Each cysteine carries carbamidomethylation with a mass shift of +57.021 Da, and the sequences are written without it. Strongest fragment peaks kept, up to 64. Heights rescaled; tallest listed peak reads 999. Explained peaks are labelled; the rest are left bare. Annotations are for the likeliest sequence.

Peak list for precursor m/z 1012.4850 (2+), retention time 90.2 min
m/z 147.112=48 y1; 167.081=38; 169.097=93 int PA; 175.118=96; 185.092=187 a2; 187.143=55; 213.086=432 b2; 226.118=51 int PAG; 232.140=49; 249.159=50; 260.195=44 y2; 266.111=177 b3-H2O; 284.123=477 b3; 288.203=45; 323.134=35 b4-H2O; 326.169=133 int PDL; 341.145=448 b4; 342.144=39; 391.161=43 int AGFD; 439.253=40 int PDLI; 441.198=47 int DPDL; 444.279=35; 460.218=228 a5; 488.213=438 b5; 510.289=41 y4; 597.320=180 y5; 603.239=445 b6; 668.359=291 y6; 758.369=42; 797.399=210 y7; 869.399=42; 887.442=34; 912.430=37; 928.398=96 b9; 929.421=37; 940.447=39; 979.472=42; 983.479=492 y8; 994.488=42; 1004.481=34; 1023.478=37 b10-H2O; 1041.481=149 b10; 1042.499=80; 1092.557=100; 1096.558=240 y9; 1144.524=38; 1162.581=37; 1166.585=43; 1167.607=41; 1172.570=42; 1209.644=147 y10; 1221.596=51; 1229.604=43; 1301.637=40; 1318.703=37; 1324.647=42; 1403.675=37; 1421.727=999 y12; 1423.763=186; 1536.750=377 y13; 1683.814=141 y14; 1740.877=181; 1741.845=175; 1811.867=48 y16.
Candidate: DPAGFDPDLIWEASSYLK
Confidence: confident, 99%
Mods: none
Elemental formula: C94H134N20O30
Precursor mass error: -1.0 ppm
Stretches of unproven order: D1-P2, P7-D8, S15-Y16

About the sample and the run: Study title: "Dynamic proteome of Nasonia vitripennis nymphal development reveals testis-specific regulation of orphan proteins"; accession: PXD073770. Source species: Nasonia vitripennis. Digestion: trypsin. The spectra were recorded on Q Exactive HF.